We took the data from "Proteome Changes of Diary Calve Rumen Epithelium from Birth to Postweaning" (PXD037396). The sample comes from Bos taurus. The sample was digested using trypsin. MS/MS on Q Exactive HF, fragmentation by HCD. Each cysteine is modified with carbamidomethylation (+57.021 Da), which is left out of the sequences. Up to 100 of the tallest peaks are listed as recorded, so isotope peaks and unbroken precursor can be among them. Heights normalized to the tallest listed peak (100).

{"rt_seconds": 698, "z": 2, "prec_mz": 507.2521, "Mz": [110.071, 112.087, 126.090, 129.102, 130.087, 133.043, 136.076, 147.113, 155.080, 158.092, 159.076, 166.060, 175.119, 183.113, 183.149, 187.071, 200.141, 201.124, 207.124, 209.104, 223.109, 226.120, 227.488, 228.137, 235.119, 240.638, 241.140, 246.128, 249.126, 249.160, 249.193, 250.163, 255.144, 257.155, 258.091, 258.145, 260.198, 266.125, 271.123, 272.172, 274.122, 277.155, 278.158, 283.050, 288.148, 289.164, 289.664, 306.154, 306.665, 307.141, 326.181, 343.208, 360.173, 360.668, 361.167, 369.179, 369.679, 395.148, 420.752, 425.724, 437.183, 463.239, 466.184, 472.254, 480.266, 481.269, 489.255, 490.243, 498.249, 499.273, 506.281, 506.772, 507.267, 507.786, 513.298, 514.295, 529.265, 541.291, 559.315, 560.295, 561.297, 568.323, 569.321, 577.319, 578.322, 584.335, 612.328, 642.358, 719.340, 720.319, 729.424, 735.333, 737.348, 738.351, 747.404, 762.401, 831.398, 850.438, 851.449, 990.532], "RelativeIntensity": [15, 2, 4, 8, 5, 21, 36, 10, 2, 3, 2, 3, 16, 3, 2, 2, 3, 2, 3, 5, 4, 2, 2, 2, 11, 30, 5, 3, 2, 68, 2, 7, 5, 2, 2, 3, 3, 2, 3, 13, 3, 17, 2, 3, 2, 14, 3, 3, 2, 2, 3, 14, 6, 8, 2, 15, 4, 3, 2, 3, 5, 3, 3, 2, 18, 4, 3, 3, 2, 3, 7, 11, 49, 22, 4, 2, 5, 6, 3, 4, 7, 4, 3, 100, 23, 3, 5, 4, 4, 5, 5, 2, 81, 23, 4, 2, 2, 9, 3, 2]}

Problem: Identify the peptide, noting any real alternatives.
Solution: YICPHAPR (0.99)

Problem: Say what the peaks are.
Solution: imm H at 110.071; imm R-NH3 at 112.087; imm C(cam) at 133.043; imm Y at 136.076; y1-NH3 at 158.092; y1 at 175.119; int. PH-CO at 207.124; int. HA at 209.104; int. PH at 235.119; y4++ at 240.638; y4++ 13C at 241.140; int. IC-CO at 246.128; a2 at 249.160; a2 13C at 250.163; y2-NH3 at 255.144; int. CP at 258.091; y2 at 272.172; int. IC at 274.122; b2 at 277.155; b2 13C at 278.158; y5++ at 289.164; y5++ 13C at 289.664; int. PHA at 306.154; y3-NH3 at 326.181; y3 at 343.208; y6-NH3++ at 360.668; y6-NH3++ 13C at 361.167; y6++ at 369.179; y6++ 13C at 369.679; int. CPH at 395.148; y7++ at 425.724; b3 at 437.183; y4-NH3 at 463.239; int. CPHA at 466.184; y4 at 480.266; y4 13C at 481.269; parent-H2O++ at 498.249; y5-NH3 at 560.295; y5 at 577.319; y5 13C at 578.322; y6-NH3 at 720.319; y6 at 737.348; y6 13C at 738.351; y7 at 850.438; y7 13C at 851.449

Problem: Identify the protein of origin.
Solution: palmitoyl-protein hydrolase (LYPLA2, A0AAA9S0E0), residues 54 to 61.

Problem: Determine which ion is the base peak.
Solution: The m/z 577.319 peak is y5, meaning the last 5 residues (PHAPR), charge 1+.

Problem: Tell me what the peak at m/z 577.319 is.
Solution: m/z: 577.319 | Ion: y5 | Description: the last 5 residues (PHAPR), charge 1+